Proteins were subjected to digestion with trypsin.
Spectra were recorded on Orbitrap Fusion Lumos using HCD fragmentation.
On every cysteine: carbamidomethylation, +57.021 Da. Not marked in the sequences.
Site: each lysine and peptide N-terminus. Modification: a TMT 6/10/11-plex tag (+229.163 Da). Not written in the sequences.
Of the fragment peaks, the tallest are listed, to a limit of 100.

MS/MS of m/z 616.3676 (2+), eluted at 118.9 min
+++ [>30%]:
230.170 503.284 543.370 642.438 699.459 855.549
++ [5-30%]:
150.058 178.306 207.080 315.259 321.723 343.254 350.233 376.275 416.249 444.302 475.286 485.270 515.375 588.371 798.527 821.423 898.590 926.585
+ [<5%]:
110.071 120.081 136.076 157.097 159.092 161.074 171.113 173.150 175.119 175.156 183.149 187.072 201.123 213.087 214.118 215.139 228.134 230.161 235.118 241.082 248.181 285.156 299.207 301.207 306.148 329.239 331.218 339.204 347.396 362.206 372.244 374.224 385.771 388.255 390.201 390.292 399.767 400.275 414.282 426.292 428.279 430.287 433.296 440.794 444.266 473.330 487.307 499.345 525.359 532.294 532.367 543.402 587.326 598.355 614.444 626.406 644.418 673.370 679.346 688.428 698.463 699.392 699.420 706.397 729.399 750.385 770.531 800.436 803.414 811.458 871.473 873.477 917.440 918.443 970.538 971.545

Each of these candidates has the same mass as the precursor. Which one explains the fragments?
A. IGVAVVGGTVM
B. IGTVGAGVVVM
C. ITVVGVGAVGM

(C)

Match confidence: very high, 99%
Peak identities: [(150.06, "y1+"), (157.10, "internal VG"), (171.11, "internal AV"), (201.12, "internal TV"), (207.08, "y2+"), (214.12, "internal GVG"), (228.13, "internal VGA"), (230.17, "tag ion"), (285.16, "internal GVGA"), (306.15, "y3+"), (315.26, "a1+"), (343.25, "b1+"), (426.29, "b2-H2O+"), (444.30, "b2+"), (515.38, "a3+"), (525.36, "b3-H2O+"), (543.37, "b3+"), (614.44, "a4+"), (642.44, "b4+"), (699.46, "b5+"), (770.53, "a6+"), (798.53, "b6+"), (855.55, "b7+"), (871.47, "y10-H2O+"), (898.59, "a8+"), (926.59, "b8+")]